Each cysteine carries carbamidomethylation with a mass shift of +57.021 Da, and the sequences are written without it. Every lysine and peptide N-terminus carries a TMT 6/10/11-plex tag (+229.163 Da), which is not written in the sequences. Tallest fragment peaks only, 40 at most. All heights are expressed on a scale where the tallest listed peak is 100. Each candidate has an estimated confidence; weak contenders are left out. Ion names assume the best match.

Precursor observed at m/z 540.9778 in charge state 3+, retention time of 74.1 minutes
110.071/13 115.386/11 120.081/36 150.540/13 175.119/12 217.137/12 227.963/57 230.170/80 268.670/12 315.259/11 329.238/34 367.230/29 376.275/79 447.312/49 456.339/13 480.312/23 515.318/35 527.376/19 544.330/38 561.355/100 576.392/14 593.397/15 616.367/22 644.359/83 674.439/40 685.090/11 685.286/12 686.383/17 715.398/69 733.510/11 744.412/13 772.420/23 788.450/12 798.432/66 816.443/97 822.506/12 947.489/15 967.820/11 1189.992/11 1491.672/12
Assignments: y1 +K = 376.275, y2 +A = 447.312, y3 +N = 561.355, y4 +L = 674.439, b1 +V = 329.238, b2 +W = 515.318, b3 +E = 644.359, b4 +A = 715.398, b5 +T = 816.443, b6 +M = 947.489, y3-NH3 = 544.330, y5-NH3 = 788.450, b5-H2O = 798.432, a3 = 616.367, cleaved tag = 230.170
Peptide candidates:
1. VWEATMLNAK 99%
Calculated mass: 1619.9111 Da
Protein's organism: Drosophila melanogaster
Residues whose order the peaks leave open: none

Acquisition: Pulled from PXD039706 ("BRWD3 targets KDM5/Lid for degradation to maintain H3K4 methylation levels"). The sample was prepared from Drosophila melanogaster. Sample conditions: material: embryos; time: 18-24 h after egg laying; extract: anti-HA immunoprecipitation; mixed conditions: BRWD3-HA IP and Oregon-R control IP, 3 replicates each. Proteolysis was carried out with trypsin. Fragmentation was carried out by HCD, with Orbitrap Fusion as the instrument.